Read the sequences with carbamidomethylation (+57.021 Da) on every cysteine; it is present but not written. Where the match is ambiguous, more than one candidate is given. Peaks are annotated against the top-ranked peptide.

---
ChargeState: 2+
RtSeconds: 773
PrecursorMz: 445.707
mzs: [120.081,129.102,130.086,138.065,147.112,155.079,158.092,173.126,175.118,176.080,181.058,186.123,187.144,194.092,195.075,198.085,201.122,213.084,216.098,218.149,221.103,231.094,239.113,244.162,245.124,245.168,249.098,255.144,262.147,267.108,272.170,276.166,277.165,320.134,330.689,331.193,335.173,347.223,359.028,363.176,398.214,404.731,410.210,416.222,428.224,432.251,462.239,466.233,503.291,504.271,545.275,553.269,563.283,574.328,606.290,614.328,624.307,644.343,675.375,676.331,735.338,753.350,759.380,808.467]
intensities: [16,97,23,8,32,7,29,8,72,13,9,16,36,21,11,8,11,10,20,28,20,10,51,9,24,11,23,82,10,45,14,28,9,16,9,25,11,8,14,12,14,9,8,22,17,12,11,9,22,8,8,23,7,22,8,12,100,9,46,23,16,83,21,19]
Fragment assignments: y1 = 175.118 | y2 = 262.147 | y5 = 553.269 | y6 = 624.307 | y7 = 753.350 | b2 = 267.108 | y1-NH3 = 158.092 | y2-NH3 = 245.124 | y7-H2O = 735.338 | b2-H2O = 249.098 | b3-H2O = 320.134 | a2 = 239.113 | internal-ASG-H2O = 198.085 | internal-ASG = 216.098 | imm F = 120.081
Peptide call: HEASGFSR [0.99]
PTMs: none
Calculated mass: 889.4042 Da
Share of listed intensity explained: 37%
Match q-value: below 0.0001
Taxon: Mus musculus
Observed mass: 889.399 Da

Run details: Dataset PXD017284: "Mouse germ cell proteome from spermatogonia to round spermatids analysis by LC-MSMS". Species sampled: Mus musculus. Sample details: material: male germ cells; fraction: fraction 1. Proteins were cut into peptides with trypsin. The instrument in this experiment was Q Exactive HF; ions were fragmented by HCD.